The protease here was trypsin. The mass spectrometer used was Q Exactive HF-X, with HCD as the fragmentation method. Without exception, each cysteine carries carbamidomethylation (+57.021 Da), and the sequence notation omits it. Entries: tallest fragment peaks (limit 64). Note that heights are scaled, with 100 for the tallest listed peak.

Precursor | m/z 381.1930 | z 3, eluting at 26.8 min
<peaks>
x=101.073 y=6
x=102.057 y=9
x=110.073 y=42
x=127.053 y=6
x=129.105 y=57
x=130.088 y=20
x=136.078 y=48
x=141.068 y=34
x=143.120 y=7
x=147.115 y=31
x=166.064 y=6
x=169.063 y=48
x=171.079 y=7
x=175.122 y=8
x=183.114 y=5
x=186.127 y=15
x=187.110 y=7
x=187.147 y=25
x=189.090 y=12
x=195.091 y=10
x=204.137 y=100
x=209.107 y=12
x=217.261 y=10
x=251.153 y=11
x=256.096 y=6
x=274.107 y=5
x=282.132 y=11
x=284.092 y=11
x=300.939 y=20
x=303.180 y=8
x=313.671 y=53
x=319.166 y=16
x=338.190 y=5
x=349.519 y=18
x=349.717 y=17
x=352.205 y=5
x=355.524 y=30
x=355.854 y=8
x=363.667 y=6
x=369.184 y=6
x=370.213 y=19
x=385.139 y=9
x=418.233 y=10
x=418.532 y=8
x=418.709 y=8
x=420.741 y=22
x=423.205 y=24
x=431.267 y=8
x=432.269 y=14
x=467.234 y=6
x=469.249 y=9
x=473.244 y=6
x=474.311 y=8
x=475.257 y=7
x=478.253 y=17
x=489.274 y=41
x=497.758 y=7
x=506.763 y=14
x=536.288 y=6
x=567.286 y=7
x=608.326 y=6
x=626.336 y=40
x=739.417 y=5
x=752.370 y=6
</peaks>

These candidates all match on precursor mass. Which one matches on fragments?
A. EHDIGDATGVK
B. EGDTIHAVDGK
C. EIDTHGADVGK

Answer: B (EGDTIHAVDGK). The matched b and y ions number 2 for A, 11 for B and 5 for C.

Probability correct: 0.99
Peak labels:
147.115	y(1)
204.137	y(2)
319.166	y(3)
418.233	y(4)
489.274	y(5)
626.336	y(6)
313.671	y(6) 2+
739.417	y(7)
370.213	y(7) 2+
420.741	y(8) 2+
478.253	y(9) 2+
506.763	y(10) 2+
129.105	y(1)-H2O
130.088	y(1)-NH3
186.127	y(2)-H2O
187.110	y(2)-NH3
608.326	y(6)-H2O
469.249	y(9)-H2O 2+
497.758	y(10)-H2O 2+
169.063	b(2)-H2O
284.092	b(3)-H2O
385.139	b(4)-H2O
102.057	a(1)
274.107	a(3)
209.107	int HA
251.153	int IH
352.205	int TIH
423.205	int HAVD
467.234	int DTIH
110.073	immonium H